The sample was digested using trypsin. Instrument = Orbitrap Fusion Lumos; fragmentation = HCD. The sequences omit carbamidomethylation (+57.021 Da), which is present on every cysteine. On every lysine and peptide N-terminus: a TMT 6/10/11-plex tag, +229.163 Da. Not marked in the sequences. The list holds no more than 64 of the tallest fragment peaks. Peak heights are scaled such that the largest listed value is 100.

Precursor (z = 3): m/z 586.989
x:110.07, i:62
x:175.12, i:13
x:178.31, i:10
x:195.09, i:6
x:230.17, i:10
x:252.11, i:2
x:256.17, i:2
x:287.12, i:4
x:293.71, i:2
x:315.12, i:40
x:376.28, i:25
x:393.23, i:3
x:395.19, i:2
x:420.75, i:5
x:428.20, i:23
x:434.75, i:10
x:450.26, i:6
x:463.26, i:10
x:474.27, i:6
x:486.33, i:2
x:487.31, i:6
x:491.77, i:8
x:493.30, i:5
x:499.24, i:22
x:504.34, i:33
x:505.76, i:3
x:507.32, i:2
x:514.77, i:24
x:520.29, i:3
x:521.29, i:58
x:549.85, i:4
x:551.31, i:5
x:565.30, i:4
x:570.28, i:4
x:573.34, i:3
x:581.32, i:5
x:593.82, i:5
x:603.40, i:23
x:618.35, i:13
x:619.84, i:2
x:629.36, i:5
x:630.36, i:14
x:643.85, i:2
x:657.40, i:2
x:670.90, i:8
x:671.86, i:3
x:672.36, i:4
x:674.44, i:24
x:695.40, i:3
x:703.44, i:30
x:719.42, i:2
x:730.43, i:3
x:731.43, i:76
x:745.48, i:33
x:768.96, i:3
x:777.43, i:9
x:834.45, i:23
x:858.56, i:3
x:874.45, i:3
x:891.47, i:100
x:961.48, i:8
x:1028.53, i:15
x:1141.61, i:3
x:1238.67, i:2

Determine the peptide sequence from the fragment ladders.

The precursor sits at m/z 586.989 with charge 3+, so the neutral mass is 1757.945 Da.

Reading from the C-terminal end, the y series starts at water plus a proton (19.018):
y1 175.12: +156.10 = R
y? 474.27: +299.15 = possibly L/I + W (order not shown)
y? 573.34: +99.07 = V
y? 630.36: +57.02 = G
y? 777.43: +147.07 = F
y? 834.45: +57.02 = G
y? 891.47: +57.02 = G
y? 1028.53: +137.06 = H
y? 1141.61: +113.08 = L/I
y? 1238.67: +97.06 = P
How far from the last y ion to MH+? 520.28 = possibly Q + Y, after taking off the terminal +229.16 (order not shown)

b series read N-terminus first; origin at a proton (1.007):
b1 393.23: +392.22 = Y with the terminal +229.16
b2 450.26: +57.03 = G
b3 521.29: +71.03 = A
b4 618.35: +97.06 = P
b5 731.43: +113.08 = L/I

What the steps support is YGAPLHGGFGV(299.15 Da)R; they leave the rest open. L stands for leucine or isoleucine, which have the same mass.

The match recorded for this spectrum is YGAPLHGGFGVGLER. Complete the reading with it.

299.15 = GLE (calculated 299.148)
Whole peptide: calculated 1757.942 Da, measured 1757.945.

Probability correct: 0.99
Ion assignments: 175.12 y1, 474.27 y4, 573.34 y5, 630.36 y6, 777.43 y7, 834.45 y8, 891.47 y9, 1028.53 y10, 514.77 y10^2+, 1141.61 y11, 1238.67 y12, 619.84 y12^2+, 393.23 b1, 450.26 b2, 521.29 b3, 618.35 b4, 731.43 b5, 434.75 b6^2+, 463.26 b7^2+, 491.77 b8^2+, 565.30 b9^2+, 593.82 b10^2+, 671.86 b12^2+, 874.45 y9-NH3, 505.76 y10-H2O^2+, 493.30 a3, 703.44 a5, 195.09 HG internal, 252.11 HGG internal, 110.07 imm H, 230.17 tag ion, 672.36 b12^2+ isotope